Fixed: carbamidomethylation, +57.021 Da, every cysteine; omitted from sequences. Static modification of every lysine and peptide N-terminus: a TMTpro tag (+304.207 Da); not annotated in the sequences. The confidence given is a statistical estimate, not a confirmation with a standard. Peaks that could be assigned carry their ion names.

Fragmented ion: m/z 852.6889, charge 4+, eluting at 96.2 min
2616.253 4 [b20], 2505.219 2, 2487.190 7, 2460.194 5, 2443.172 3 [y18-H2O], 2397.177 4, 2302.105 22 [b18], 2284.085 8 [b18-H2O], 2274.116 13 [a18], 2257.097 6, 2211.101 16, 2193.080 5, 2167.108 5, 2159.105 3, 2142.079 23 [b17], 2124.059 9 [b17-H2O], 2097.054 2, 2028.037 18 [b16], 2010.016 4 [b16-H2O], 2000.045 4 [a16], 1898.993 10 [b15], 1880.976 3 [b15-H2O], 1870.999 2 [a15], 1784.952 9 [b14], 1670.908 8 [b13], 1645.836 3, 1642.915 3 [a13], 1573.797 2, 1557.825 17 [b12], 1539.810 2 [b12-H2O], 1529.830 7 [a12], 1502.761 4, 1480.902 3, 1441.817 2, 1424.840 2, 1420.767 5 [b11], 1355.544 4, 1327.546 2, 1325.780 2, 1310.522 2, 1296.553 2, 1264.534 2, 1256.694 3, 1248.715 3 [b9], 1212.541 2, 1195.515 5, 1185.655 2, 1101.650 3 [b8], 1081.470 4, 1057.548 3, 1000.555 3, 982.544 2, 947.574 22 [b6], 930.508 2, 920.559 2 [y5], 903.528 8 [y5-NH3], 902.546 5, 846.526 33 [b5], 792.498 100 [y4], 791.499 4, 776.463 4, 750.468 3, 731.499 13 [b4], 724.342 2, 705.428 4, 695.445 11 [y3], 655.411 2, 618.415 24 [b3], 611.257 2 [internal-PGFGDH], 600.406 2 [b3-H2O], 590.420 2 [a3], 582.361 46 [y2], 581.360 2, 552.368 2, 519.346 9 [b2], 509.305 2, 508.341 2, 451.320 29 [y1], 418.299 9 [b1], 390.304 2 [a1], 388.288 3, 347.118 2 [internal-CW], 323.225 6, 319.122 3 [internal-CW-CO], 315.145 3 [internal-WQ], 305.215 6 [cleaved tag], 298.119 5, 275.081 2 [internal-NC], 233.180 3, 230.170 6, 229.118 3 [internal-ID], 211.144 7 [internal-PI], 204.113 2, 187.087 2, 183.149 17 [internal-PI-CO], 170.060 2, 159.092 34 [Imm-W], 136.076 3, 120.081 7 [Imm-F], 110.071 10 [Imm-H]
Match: LTVIDTPGFGDHINNENCWQPIMK
Probability correct: 99%
PTMs: only the fixed ones | Matched intensity: 78% | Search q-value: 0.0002 | Neutral mass: 3406.726 Da | Order not shown by the fragments: P7-G8, G10-D11

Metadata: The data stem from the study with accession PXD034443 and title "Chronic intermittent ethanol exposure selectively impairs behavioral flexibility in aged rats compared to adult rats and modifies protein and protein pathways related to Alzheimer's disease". The analysed material came from Rattus norvegicus. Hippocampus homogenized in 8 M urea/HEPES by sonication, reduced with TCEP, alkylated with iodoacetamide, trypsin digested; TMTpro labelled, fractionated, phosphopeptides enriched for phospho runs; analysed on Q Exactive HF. Sample details: material: hippocampus; time: young adult (8 weeks old at start); tmt mix: ethanol gavage and water gavage rats; fraction: 7. Proteins were proteolysed with trypsin. Instrument for these spectra: Q Exactive HF.